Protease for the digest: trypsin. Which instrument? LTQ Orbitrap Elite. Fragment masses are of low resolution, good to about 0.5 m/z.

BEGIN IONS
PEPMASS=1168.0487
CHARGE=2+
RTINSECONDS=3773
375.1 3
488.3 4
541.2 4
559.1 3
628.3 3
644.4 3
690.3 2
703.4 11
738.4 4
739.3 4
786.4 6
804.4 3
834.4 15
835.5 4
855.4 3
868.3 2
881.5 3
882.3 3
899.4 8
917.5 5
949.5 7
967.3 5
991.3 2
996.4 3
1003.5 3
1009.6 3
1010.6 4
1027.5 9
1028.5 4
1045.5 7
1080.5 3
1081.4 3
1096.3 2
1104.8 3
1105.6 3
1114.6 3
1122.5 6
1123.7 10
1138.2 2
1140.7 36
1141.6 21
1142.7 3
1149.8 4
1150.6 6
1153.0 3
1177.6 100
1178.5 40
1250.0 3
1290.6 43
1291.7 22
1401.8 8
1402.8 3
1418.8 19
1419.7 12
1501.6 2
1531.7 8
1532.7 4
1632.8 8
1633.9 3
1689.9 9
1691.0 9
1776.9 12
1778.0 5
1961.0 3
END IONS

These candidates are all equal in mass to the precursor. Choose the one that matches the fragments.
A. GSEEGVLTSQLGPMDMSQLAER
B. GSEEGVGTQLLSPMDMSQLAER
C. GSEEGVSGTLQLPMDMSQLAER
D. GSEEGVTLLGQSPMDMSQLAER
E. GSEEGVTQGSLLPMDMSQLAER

C fits best.

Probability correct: 99%
What each peak is:
y4: 488.3
y7: 834.4
y8: 949.5
y9: 1080.5
y10: 1177.6
y11: 1290.6
y12: 1418.8
y13: 1531.7
y15: 1689.9
y16: 1776.9
y20^2: 1096.3
b9: 804.4
b10: 917.5
b11: 1045.5
b15: 1501.6
b19: 1961.0
y12-NH3: 1401.8
b6-H2O: 541.2
b7-H2O: 628.3
b9-H2O: 786.4
b10-H2O: 899.4
b11-H2O: 1027.5
b12-H2O: 1140.7
y6 or b8: 703.4
y7 iso1: 835.5
b12-H2O iso1: 1141.6
y10 iso1: 1178.5
y11 iso1: 1291.7
y12-NH3 iso1: 1402.8
y12 iso1: 1419.7
y13 iso1: 1532.7
y15 iso1: 1691.0
y16 iso1: 1778.0